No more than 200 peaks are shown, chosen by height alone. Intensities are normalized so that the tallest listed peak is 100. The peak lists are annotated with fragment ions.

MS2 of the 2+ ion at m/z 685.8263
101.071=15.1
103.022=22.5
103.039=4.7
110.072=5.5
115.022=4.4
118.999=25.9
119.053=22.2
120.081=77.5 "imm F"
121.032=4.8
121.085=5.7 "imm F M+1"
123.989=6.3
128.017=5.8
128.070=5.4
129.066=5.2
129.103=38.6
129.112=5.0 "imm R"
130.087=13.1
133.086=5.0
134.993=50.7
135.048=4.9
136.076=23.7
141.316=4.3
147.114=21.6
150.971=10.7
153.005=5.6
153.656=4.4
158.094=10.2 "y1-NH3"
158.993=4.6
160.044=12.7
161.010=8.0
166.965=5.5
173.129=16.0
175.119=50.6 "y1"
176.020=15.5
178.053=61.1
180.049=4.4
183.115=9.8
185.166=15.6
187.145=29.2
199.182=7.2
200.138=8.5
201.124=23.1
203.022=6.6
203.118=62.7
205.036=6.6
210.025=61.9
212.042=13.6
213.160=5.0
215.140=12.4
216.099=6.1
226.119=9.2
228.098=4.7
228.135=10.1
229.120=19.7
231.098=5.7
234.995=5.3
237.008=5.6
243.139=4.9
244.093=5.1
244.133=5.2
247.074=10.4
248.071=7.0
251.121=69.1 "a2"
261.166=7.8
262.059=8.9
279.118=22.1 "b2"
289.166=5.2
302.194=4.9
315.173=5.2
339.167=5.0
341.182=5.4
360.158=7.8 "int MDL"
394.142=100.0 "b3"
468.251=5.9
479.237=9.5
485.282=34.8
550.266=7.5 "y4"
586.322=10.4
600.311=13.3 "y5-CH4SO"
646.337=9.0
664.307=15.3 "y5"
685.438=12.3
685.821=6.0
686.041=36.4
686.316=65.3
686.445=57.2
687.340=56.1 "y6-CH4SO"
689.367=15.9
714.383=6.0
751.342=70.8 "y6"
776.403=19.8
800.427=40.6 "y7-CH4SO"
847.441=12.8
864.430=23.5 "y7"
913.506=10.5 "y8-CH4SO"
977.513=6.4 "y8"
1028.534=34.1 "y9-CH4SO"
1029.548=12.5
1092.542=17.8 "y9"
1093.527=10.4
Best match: FMDLLSNEM[Oxidation]VR
Certainty: 99%
Modified residues: oxidation on M9
Precursor mass error: +0.8 ppm
Bonds covered: 7 of 10
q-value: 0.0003
Measured neutral mass: 1369.638 Da

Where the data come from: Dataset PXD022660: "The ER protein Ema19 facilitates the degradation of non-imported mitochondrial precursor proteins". Organisms in this study: Chlamydomonas reinhardtii and Saccharomyces cerevisiae. Conditions of this sample: material: cell lysate; medium: full medium with 2% glucose; extract: GFP-Trap co-immunoprecipitation, on-bead tryptic digest. The protease used was trypsin. MS used: Q Exactive HF. Charge deconvolution was applied to those fragments whose charge was readable.